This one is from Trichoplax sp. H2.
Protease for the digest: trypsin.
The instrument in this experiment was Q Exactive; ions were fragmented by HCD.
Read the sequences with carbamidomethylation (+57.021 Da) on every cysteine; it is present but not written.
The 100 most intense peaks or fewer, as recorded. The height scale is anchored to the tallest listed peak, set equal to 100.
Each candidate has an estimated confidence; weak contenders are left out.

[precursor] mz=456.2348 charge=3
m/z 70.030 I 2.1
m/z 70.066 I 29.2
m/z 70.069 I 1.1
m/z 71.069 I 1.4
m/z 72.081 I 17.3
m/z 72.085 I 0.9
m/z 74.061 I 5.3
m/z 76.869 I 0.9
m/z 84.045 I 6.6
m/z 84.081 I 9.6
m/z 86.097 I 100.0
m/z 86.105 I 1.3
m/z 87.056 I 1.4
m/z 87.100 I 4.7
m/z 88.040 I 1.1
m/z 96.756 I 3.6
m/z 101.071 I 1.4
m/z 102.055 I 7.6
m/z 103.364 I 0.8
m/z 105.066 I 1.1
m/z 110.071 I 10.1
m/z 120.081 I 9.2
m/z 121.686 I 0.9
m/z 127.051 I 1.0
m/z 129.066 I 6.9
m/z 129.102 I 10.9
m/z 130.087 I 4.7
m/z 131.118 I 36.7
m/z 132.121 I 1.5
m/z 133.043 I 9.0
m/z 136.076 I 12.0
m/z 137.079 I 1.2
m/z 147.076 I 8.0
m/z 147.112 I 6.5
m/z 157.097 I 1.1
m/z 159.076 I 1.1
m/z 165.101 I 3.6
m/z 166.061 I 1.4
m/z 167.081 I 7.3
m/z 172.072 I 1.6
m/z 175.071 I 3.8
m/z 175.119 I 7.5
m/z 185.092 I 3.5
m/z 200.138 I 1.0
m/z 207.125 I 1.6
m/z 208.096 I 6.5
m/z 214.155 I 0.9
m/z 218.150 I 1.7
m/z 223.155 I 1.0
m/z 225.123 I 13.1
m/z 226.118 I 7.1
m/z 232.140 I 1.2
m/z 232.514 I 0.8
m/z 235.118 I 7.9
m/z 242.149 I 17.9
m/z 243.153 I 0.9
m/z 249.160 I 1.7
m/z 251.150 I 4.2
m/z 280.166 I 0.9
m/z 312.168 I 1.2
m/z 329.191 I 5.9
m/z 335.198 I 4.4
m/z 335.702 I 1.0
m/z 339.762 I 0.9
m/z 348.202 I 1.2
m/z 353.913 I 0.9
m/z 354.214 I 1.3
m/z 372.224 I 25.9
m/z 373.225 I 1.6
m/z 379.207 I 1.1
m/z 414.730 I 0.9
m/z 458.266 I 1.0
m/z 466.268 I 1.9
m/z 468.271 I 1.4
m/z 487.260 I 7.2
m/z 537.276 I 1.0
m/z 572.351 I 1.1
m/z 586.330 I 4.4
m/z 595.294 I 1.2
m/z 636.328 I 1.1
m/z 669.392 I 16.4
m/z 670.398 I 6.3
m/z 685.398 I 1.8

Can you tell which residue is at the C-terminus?
R = arginine.

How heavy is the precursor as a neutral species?
1365.683 Da. Working: subtract the proton mass 1.00728 from the m/z, then multiply by 3.

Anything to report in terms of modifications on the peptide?
No, none.

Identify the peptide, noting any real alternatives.
SSCPHIVVGTPGR
Match confidence: 99%

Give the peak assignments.
86.097: immonium L/I
70.066: immonium P
72.081: immonium V
129.102: int VG-CO
110.071: immonium H
133.043: immonium C(cam)
147.076: a2+
235.118: int PH
175.119: y1+
487.260: y5+
329.191: y3+
74.061: immonium T
87.100: immonium L/I isotope
586.330: y6+
251.150: int HI
175.071: b2+
165.101: y3++
685.398: y7+
207.125: int PH-CO
468.271: y9++
71.069: immonium P isotope
312.168: y3-NH3+
348.202: int PHI
232.140: y2+
157.097: int VG
159.076: int GT
223.155: int HI-CO

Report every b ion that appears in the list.
b2.